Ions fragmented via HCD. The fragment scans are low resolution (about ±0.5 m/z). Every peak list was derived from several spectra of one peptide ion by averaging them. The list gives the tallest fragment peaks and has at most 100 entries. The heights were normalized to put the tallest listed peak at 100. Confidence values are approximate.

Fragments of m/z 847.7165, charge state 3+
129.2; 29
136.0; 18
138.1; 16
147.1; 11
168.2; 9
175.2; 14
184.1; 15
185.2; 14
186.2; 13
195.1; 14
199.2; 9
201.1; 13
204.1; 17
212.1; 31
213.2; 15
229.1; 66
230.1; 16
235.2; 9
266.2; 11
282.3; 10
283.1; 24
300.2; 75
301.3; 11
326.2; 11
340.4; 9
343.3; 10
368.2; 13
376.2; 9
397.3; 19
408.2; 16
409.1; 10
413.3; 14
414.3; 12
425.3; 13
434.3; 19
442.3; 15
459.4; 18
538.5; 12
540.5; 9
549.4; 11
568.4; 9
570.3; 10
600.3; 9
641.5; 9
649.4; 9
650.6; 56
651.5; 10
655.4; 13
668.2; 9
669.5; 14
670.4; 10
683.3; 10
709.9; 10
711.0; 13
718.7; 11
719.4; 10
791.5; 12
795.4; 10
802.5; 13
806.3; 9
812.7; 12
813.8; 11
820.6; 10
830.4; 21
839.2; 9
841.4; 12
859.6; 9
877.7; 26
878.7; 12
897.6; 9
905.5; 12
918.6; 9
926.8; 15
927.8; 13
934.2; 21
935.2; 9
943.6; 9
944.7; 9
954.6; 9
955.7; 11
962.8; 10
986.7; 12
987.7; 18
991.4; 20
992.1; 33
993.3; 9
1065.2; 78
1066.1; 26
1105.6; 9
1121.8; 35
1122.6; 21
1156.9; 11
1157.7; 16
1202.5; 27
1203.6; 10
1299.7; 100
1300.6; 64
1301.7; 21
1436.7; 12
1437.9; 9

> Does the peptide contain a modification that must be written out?
None.

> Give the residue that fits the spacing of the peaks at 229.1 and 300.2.
The gap is 71.1, which matches alanine (A), residue mass 71.0.

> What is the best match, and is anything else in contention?
1. NNALFDISTEHPPTYYEDMQR (confident)

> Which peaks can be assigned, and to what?
imm(Y) 136.0
y1 175.2
a2 201.1
b2-NH3 212.1
b2 229.1
b3-NH3 283.1
b3 300.2
b4 413.3
y3 434.3
y4 549.4
y10^2+ 650.6
b13-H2O^2+ or y11-H2O^2+ 709.9
y6 841.4
y14^2+ 877.7
y15^2+ 934.2
y17^2+ 1065.2
b10 or y8 1105.6
y18^2+ 1121.8
y9 1202.5
y9 iso1 1203.6
y10 1299.7
y10 iso1 1300.6
y11 or b13 1436.7

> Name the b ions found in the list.
b2, b3 and b4.

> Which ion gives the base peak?
The peak at m/z 1299.7 is the ion y10, which here means the last 10 residues (PPTYYEDMQR), charge 1+.